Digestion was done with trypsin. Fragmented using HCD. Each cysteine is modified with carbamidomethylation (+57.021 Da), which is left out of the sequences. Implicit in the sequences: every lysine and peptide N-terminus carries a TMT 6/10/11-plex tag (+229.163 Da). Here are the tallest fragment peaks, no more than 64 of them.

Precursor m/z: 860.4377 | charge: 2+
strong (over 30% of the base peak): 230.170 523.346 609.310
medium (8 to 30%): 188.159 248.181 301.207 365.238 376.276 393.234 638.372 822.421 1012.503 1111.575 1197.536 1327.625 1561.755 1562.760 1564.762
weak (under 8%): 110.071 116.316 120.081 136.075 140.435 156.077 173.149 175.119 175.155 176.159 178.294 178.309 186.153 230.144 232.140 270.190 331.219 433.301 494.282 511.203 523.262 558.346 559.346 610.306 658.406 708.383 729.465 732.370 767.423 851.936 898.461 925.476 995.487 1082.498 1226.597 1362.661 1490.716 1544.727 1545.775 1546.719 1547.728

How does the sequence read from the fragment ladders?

Given a precursor m/z of 860.4377 and a charge of 2+, the neutral mass equals 1718.861 Da.

Series: y; read from: C-terminus; start: water plus a proton (19.018):
y1 376.276: +357.258 = K(+229.16)
y2 523.346: +147.070 = F
y3 638.372: +115.026 = D
y4 767.423: +129.051 = E
y5 898.461: +131.038 = M
y6 1012.503: +114.042 = N
y7 1111.575: +99.072 = V
y8 1226.597: +115.022 = D
y9 1327.625: +101.028 = T
Last y -> MH+ (whole peptide): 392.24 = Y with the terminal +229.16

b ladder as read from the N-terminus, with a proton (1.007) as the base:
b1 393.234: +392.227 = Y with the terminal +229.16
b2 494.282: +101.048 = T
b3 609.310: +115.028 = D
b4 708.383: +99.073 = V
b5 822.421: +114.038 = N
b7 1082.498: +260.077 = a gap that could be E + M
b8 1197.536: +115.038 = D
Delta (MH+ - H2O - last b): 504.32 = a gap that could be F + K(+229.16)

Assigned peptide YTDVNMEDFK, theoretical mass 1718.859 Da.

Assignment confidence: 99%
Labelled peaks: 120.08 -> Imm-F | 136.08 -> Imm-Y | 230.17 -> intact tag | 365.24 -> a1 | 376.28 -> y1 | 393.23 -> b1 | 494.28 -> b2 | 523.35 -> y2 | 609.31 -> b3 | 638.37 -> y3 | 708.38 -> b4 | 767.42 -> y4 | 822.42 -> b5 | 851.94 -> precursor-NH3²⁺ | 898.46 -> y5 | 995.49 -> y6-NH3 | 1012.50 -> y6 | 1082.50 -> b7 | 1111.58 -> y7 | 1197.54 -> b8 | 1226.60 -> y8 | 1327.63 -> y9